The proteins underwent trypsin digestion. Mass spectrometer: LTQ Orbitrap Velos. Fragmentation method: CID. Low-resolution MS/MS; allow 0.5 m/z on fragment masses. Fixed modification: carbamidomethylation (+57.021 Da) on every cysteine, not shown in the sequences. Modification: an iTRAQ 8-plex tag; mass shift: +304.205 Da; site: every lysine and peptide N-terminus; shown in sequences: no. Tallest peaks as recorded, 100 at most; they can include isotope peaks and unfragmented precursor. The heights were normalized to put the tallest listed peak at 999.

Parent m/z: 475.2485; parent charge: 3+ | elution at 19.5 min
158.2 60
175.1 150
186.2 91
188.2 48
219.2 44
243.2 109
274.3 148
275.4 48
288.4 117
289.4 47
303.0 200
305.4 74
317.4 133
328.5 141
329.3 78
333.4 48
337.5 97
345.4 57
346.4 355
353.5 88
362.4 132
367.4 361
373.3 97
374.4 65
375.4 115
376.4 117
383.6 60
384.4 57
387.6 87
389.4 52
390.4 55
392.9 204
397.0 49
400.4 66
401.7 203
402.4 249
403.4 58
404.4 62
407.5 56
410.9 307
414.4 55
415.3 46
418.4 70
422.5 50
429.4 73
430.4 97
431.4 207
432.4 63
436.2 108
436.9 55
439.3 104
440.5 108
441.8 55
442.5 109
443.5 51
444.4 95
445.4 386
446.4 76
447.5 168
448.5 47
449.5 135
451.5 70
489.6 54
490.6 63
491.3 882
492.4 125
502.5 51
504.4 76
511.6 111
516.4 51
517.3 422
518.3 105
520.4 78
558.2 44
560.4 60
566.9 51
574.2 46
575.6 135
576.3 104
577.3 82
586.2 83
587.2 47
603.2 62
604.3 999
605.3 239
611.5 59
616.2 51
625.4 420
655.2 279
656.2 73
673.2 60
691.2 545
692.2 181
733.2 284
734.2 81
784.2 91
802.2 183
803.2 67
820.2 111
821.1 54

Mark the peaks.
175.1: y_1
274.3: y_2
303.0: y_5^2 or b_3^2
346.4: y_6^2
362.4: b_1
367.4: b_4^2
410.9: y_7^2 or b_5^2
445.4: b_6-18^2
491.3: b_2
492.4: b_2 13C
517.3: y_4
518.3: y_4 13C
576.3: a_3 or b_8^2
604.3: y_5 or b_3
625.4: b_9^2
691.2: y_6
692.2: y_6 13C
733.2: b_4
734.2: b_4 13C

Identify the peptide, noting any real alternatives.
1. GELESSDQVR, confident, 99%

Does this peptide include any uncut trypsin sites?
Zero.

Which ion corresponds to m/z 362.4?
Peak m/z 362.4 -> b_1: the first residue (G), charge 1+.

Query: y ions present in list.
y1, y2, y4 and y6.

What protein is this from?
Ribosome-binding protein 1 (Rrbp1, F1M853, Rattus norvegicus), residues 1233 to 1242.